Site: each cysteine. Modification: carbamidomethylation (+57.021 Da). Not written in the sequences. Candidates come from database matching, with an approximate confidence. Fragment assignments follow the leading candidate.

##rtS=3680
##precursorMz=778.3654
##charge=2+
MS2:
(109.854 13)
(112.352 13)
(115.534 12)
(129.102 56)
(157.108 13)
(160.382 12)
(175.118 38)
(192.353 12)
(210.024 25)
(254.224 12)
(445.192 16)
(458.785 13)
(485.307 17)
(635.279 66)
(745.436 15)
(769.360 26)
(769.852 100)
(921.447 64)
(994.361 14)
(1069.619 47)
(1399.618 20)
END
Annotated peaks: y1 = 175.118 | y8 = 921.447 | y12 = 1399.618 | b5 = 635.279 | y1-H2O = 157.108 | prec-H2O++ = 769.360 | prec-NH3++ = 769.852
Leading candidate: RSFEDAQASNFQR [good, 90%]
Formula: C65H98N22O23; Bonds covered: 3 of 12; Measured neutral mass: 1554.716 Da; Order taken from the database: S2-D5, A6-Q12

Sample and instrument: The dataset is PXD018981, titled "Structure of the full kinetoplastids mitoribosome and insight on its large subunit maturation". The study covers Leishmania tarentolae and Trypanosoma cruzi cruzi. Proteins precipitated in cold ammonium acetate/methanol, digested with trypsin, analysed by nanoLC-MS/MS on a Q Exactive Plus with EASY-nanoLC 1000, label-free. Enzyme used for proteolysis: trypsin.